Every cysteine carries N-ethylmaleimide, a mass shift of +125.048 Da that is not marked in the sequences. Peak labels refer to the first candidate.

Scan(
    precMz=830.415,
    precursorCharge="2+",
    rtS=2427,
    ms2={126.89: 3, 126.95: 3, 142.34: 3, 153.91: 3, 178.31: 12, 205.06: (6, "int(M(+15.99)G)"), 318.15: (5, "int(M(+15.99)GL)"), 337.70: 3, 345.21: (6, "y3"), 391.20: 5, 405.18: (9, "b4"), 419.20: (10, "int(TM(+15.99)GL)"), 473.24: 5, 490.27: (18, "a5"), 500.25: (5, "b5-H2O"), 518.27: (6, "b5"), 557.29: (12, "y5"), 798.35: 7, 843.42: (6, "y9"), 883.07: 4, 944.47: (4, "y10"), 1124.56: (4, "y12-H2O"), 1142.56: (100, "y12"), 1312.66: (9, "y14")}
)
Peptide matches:
  VTM(+15.99)GLPTTGSAAPDPTK [0.90]
Mods: oxidation on M3; Molecular formula: C70H118N18O26S; Calculated monoisotopic mass: 1658.8185 Da

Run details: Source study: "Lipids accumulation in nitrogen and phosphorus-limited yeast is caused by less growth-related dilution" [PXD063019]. Species listed for the study: Yarrowia lipolytica and Rhodotorula toruloides. Recorded for this sample: strain: IFO0880; material: cells; method: label-free data-dependent acquisition, Orbitrap Fusion Lumos. For digestion, trypsin was used. These are HCD spectra.